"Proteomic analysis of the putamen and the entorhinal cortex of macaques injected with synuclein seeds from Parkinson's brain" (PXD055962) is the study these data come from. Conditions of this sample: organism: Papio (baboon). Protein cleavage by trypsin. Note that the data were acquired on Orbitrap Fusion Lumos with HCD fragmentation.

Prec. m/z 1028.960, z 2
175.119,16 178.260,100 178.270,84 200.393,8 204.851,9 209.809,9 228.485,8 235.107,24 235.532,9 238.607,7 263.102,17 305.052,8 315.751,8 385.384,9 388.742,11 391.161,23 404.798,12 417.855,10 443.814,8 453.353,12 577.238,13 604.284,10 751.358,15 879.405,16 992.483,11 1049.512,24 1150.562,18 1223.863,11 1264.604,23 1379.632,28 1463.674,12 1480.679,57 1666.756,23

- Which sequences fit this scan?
  DFQWTDNTGLQFENWR
Match probability: 99%

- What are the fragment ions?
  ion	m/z
y12	1480.68
y11	1379.63
y8	1049.51
a2	235.11
y13	1666.76
y10	1264.60
b3	391.16
y9	1150.56
b2	263.10
y1	175.12
y6	879.41
b4	577.24
y4	604.28